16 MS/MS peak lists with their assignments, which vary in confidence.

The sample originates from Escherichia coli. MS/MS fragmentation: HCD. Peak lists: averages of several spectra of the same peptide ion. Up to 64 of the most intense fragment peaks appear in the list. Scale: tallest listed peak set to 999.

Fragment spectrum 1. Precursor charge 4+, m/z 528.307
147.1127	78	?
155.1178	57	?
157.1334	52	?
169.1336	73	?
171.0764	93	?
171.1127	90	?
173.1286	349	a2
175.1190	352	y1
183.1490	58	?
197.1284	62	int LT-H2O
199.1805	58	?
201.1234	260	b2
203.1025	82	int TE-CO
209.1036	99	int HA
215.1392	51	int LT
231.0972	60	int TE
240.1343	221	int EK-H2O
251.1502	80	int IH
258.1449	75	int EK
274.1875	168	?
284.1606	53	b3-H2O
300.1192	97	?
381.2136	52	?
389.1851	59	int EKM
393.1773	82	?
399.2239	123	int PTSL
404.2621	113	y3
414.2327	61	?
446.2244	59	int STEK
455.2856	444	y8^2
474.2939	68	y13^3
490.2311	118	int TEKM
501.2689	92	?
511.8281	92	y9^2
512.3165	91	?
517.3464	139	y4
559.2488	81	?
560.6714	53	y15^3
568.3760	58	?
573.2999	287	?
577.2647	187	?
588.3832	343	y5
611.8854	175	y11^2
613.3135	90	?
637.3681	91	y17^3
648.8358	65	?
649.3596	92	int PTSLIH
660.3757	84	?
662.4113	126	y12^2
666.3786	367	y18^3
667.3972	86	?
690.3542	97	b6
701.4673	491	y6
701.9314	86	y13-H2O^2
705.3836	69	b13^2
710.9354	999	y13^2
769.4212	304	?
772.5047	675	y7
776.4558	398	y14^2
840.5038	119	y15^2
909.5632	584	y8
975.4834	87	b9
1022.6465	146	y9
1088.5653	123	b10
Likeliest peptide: ISTEKMPTSLIHALALTKR
Confidence: 99%
Bonds covered: 16 of 18

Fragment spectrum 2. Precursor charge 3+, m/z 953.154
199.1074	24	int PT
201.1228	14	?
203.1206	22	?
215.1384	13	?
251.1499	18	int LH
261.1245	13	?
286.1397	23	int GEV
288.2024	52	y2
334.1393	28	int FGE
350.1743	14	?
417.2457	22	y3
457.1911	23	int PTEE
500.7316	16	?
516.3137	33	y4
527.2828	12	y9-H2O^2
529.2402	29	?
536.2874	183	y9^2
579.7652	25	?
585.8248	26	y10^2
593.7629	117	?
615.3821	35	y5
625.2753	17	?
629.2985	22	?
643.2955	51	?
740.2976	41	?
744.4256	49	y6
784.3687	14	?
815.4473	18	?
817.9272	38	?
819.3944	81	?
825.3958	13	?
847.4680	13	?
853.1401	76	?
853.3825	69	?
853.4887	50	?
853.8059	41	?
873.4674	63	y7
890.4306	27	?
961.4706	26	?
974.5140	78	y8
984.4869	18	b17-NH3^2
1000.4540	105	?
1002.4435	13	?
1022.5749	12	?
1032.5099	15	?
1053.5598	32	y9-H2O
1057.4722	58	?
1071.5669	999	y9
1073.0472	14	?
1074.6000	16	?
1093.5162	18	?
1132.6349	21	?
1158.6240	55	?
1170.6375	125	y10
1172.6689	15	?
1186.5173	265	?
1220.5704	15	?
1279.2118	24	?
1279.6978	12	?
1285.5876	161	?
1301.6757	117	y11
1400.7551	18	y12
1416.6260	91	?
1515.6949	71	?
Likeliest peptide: IKLHNM[Oxidation]EELFGEVMVPTEEVVEIR
Confidence: 90%
Bonds covered: 11 of 23

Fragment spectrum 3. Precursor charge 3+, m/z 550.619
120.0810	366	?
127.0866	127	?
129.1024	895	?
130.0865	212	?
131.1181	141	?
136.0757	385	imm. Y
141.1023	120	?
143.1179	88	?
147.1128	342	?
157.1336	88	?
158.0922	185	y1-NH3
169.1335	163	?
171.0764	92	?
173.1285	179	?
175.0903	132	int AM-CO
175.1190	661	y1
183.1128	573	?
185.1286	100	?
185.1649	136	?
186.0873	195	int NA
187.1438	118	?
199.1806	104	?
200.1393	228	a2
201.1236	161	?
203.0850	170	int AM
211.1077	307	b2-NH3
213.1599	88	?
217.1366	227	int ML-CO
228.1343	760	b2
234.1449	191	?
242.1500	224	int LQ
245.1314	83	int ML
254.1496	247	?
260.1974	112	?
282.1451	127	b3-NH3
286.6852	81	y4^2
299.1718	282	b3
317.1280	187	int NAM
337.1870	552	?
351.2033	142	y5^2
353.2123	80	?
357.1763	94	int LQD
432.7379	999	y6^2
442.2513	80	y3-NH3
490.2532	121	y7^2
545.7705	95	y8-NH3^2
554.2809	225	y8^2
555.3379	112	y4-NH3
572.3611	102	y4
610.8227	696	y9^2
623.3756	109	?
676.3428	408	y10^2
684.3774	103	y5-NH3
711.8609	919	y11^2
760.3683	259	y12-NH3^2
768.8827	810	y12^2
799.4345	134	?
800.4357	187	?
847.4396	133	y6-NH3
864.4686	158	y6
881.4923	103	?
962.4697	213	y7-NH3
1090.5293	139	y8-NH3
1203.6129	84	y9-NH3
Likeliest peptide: INAMLQDYELQRR
Confidence: 99%
Bonds covered: 10 of 12

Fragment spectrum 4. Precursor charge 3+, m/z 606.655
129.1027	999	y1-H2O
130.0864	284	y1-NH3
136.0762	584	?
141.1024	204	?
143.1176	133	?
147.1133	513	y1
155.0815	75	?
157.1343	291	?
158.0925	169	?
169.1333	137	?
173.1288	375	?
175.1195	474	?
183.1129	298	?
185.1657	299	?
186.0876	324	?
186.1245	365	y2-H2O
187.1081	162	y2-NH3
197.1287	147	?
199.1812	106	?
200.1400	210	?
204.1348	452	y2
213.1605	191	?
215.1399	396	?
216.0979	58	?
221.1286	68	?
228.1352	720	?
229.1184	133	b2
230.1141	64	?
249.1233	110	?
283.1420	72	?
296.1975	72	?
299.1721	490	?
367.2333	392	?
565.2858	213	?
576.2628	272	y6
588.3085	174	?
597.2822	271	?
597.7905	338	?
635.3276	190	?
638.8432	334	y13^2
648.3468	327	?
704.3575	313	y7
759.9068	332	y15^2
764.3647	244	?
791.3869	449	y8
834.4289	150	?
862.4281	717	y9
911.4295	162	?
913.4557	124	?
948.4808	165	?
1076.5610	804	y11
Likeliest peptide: IN[Deamidated]ALETVTIASKAGDEGK
Confidence: 99%
Bonds covered: 10 of 17

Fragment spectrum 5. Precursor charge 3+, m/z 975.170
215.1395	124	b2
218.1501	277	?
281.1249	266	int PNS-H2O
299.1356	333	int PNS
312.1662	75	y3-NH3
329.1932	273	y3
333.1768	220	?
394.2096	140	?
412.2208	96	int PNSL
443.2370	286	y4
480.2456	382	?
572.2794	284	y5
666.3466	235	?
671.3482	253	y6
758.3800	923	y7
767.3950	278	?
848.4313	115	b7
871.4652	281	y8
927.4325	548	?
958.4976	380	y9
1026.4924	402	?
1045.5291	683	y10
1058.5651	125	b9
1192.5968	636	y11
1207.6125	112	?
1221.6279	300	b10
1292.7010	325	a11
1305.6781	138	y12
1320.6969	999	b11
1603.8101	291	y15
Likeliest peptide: ITTFDNRPLYVPNSLFSSISVENPGR
Confidence: 99%
Bonds covered: 15 of 25

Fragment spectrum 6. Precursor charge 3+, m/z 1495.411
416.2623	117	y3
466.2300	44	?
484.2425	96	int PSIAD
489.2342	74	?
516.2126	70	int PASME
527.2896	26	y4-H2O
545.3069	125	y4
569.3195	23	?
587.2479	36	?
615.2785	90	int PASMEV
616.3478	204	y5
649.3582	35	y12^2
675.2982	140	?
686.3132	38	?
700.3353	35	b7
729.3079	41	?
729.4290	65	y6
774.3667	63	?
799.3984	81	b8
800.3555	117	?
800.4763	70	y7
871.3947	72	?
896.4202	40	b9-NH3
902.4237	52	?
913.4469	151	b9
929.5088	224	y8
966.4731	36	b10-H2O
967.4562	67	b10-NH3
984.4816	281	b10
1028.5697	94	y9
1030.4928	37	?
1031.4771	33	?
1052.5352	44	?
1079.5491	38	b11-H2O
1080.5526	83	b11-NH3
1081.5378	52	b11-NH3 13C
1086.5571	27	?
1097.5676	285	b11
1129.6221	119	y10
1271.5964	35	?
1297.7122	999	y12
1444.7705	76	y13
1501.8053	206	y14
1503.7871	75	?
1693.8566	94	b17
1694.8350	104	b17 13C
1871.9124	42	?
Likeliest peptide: IAPASMEVNALPSIADIP[Oxidation]LYDADVQQEDGFPATVEALAEQIR
Confidence: 75%
Other candidates: IAPASMEVNALP[Oxidation]SIADIPLYDADVQQEDGFPATVEALAEQIR (prob. 15%)
These differ only in where the modification sits.

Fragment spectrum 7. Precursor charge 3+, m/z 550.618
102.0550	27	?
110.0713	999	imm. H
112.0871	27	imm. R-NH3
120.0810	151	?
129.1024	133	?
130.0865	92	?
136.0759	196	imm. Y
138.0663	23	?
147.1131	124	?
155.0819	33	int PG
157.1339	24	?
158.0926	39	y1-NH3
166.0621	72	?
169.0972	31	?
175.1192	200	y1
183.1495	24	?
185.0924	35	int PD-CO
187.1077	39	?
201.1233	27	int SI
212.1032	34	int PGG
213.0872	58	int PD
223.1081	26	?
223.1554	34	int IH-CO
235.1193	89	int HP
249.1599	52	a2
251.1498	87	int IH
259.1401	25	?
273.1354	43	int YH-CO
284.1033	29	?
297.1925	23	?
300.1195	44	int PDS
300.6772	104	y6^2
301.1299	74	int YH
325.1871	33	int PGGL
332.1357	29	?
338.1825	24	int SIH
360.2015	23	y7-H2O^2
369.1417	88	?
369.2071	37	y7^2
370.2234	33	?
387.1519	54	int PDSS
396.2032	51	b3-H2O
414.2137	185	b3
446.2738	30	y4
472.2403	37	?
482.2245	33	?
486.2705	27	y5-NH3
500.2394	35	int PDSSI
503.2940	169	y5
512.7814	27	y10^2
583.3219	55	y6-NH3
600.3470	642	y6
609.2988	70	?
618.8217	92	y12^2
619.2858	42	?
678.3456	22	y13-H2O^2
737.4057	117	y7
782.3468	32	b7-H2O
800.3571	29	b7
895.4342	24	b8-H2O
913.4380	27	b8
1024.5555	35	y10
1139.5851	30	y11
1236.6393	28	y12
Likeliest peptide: IYHPDSSIHPGGLTR
Confidence: 99%
Bonds covered: 9 of 14

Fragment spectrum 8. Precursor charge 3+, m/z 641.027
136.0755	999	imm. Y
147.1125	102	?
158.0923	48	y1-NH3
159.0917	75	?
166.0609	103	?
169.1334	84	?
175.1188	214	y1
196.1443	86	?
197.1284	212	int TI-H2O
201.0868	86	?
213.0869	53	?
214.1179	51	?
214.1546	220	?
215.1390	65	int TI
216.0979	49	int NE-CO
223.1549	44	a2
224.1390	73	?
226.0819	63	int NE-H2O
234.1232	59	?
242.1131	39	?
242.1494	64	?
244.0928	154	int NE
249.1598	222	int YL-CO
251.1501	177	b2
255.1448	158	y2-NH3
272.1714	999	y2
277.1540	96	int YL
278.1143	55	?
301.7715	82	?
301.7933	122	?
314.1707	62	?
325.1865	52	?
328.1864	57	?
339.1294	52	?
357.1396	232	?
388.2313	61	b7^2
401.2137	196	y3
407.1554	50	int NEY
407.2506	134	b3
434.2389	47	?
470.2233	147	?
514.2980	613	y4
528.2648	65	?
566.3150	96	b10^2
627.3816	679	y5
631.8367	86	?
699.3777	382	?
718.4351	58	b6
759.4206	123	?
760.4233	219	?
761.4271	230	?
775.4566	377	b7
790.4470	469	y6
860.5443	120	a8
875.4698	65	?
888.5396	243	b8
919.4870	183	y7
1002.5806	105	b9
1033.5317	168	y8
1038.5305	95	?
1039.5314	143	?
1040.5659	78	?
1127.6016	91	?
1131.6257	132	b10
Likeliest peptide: IHRPTIGLNEYLIEPR
Confidence: 99%
Bonds covered: 12 of 15

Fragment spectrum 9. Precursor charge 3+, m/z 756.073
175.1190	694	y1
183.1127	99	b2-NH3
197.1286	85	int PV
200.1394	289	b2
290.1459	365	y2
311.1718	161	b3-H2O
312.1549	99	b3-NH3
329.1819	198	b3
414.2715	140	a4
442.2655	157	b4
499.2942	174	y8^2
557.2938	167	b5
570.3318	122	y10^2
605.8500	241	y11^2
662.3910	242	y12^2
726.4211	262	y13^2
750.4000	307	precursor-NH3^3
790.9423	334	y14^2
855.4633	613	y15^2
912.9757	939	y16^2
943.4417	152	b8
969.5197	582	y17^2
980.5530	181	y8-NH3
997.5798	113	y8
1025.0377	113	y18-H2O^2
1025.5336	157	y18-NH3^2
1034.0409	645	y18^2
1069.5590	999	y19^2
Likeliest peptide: KAEIDEEQLAAAPVIIREDR
Confidence: 75%
Other candidates: KAEIN[Deamidated]EEQLAAAPVIIREDR (prob. 15%)

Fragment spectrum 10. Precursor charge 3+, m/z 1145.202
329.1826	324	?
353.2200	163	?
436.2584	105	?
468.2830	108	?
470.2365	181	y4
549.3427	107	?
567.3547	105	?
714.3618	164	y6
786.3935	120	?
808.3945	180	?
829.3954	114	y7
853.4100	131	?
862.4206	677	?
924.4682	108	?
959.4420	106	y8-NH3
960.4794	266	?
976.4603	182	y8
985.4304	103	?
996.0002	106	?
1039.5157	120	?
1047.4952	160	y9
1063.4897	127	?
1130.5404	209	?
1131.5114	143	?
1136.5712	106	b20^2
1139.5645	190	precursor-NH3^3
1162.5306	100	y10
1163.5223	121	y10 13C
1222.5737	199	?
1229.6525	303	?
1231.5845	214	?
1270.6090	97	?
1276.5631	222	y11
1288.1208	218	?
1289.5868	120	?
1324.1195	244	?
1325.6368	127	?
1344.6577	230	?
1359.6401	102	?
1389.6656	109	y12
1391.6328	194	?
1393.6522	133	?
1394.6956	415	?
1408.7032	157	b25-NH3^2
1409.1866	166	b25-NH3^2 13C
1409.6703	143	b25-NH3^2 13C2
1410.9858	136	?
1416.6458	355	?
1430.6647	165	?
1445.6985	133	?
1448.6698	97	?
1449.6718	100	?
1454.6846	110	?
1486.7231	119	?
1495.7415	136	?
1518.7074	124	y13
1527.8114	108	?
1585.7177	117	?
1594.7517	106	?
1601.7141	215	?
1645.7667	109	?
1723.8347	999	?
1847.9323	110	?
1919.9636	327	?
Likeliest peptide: KGDIDLEPFVTHTM[Oxidation]SLDEINDAFDLMHEGK
Confidence: 90%
Bonds covered: 9 of 29

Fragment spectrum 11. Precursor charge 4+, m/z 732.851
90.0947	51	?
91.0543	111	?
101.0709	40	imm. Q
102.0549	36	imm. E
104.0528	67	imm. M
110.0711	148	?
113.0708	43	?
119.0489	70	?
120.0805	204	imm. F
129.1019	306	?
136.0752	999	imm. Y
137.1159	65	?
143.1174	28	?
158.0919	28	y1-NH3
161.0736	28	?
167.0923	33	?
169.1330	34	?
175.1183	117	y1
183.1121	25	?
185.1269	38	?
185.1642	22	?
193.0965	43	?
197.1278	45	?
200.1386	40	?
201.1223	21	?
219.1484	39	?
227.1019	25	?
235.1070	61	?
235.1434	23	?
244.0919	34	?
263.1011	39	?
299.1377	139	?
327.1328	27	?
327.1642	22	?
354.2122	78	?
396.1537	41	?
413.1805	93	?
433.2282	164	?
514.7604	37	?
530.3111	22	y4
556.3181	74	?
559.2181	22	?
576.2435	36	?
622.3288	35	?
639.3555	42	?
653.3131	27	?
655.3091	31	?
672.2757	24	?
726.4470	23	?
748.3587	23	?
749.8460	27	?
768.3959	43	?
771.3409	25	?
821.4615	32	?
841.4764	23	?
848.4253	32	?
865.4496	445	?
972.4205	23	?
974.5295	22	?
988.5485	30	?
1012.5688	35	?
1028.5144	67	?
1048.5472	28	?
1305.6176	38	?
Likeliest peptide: KENIDFVYYGGYYPEMGQMLRQAR
Confidence: 60%

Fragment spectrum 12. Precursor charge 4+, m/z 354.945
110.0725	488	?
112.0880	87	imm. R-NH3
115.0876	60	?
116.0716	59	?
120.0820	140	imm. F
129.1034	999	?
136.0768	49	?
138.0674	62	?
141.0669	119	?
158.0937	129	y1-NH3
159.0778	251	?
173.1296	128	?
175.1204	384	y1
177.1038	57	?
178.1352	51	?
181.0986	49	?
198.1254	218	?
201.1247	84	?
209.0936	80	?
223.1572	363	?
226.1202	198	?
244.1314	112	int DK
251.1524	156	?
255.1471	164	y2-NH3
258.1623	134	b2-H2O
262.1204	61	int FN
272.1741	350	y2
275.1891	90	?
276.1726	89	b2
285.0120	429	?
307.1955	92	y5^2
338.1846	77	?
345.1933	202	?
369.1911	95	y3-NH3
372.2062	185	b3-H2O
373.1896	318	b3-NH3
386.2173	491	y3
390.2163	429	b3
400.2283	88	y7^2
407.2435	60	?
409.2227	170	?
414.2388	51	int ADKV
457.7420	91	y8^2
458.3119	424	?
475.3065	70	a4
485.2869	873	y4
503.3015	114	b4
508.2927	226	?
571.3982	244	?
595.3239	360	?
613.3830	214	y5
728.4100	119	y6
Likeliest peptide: KFNIDADKVNPR
Confidence: 99%
Bonds covered: 10 of 11

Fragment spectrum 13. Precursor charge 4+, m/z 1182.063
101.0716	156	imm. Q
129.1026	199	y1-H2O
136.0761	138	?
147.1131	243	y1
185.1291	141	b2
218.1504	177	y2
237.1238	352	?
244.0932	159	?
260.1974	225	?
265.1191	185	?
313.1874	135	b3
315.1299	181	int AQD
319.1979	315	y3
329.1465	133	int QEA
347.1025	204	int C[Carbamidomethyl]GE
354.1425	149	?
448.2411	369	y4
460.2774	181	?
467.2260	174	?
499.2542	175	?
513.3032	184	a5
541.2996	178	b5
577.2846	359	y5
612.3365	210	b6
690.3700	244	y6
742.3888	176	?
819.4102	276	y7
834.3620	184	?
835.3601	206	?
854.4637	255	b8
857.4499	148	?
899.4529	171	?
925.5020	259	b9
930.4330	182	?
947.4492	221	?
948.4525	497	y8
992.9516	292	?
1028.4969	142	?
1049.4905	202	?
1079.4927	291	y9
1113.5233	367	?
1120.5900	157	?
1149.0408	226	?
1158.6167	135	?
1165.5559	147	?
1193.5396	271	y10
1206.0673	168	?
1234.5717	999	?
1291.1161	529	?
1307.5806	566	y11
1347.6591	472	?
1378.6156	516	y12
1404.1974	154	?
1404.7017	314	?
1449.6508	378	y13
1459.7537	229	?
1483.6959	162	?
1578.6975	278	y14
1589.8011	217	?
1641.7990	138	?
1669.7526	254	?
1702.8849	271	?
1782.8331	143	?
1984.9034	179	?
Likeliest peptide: IAQDLAELAADNQAFLLAN[Deamidated]HGPVVC[Carbamidomethyl]GESLQEAANNMEELEETAK
Confidence: 45%
Other candidates: IAQDLAELAADN[Deamidated]QAFLLANHGPVVC[Carbamidomethyl]GESLQEAANNMEELEETAK (prob. 40%)
These differ only in where the modification sits.

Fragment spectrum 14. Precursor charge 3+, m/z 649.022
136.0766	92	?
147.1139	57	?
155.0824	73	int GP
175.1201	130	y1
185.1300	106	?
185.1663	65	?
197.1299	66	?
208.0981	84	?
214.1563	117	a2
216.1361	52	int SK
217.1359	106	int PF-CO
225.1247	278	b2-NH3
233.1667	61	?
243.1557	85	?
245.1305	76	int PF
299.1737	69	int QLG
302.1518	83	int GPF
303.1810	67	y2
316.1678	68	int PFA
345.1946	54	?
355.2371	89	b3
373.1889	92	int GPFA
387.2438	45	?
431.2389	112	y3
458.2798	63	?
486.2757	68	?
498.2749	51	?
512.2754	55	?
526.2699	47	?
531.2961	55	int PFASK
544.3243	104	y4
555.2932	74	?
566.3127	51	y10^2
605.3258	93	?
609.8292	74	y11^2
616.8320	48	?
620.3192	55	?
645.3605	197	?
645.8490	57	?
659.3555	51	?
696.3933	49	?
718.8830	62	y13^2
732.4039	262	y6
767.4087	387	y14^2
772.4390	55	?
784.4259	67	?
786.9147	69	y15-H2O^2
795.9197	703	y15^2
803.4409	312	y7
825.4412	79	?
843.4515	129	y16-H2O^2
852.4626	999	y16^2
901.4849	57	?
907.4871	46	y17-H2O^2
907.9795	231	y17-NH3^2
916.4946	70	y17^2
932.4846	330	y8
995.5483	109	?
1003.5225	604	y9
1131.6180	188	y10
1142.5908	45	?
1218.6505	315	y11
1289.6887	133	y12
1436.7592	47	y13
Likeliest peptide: IQLGPFASKAEASTLQQR
Confidence: 99%
Bonds covered: 16 of 17

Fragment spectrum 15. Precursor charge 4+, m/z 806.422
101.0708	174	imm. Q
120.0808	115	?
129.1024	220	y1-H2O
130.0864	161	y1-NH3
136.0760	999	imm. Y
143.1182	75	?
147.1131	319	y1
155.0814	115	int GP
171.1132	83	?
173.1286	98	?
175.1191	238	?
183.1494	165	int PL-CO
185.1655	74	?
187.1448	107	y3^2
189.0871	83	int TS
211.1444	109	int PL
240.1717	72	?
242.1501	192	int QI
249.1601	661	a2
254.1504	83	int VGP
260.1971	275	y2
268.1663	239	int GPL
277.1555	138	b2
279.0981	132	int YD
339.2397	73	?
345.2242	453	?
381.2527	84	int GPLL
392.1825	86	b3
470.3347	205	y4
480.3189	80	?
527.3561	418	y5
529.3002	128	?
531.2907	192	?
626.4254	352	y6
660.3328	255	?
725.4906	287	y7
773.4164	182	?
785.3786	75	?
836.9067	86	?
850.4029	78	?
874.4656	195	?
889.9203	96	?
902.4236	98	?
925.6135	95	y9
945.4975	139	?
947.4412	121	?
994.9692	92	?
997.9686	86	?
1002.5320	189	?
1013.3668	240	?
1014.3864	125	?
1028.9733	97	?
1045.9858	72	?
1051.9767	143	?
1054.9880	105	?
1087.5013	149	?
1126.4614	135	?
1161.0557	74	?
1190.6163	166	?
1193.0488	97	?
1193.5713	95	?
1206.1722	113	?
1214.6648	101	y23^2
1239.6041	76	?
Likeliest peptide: IYDTSSQPLSQILSQVQQDGASIVVGPLLK with a potassium ion in place of a proton (+37.956 Da) (unlocalised)
Confidence: 90%

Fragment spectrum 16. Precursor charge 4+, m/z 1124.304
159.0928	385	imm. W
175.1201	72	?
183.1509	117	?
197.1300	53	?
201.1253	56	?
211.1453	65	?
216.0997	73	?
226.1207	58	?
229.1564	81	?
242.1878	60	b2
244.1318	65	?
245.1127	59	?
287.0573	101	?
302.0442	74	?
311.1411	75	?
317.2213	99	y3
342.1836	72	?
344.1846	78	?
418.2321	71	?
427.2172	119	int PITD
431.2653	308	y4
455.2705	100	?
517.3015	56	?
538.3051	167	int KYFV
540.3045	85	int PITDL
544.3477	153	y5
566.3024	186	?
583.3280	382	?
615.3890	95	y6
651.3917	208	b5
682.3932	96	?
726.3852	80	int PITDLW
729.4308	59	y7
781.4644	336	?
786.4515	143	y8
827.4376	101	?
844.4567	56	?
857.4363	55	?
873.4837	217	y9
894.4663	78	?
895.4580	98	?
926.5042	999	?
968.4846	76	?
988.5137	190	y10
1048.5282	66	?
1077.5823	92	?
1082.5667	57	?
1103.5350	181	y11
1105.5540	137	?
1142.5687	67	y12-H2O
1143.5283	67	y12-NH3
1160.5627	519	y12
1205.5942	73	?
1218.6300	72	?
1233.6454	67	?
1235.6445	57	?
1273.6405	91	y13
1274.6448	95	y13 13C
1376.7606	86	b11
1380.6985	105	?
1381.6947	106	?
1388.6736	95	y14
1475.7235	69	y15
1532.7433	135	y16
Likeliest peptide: IKYFVPITDLWGGQLSYIGFTNFDWGSDLGDDSGNAINGIK
Confidence: 90%
Bonds covered: 17 of 40